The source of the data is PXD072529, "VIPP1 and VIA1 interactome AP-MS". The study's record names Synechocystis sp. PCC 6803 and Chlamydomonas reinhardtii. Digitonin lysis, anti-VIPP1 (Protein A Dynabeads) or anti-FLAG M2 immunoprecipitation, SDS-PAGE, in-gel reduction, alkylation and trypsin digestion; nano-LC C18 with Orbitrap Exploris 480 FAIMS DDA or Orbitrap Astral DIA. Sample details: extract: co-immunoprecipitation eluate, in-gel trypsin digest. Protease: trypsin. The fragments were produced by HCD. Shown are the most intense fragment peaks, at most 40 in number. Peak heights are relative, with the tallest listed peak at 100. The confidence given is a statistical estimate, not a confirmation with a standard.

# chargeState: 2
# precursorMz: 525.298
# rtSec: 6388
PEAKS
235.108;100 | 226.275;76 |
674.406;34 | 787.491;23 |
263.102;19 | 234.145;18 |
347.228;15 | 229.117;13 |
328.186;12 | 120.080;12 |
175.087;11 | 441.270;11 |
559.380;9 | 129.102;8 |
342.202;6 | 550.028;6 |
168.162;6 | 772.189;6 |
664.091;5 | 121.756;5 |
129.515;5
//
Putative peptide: DFIDIVLSK
Confidence in the match: confident, 99%
PTMs: none | Elemental formula: C49H80N10O15 | Calculated mass: 1048.5805 Da | Matched intensity: 70% | Backbone bonds with an ion: 5 of 8 | Species: Chlamydomonas reinhardtii
Fragment ions:
- imm. F, 120.080
- y1-H2O, 129.102
- int(ID), 229.117
- y2, 234.145
- a2, 235.108
- b2, 263.102
- int(DIV), 328.186
- int(IDI), 342.202
- y3, 347.228
- int(IDIV), 441.270
- y5, 559.380
- y6, 674.406
- y7, 787.491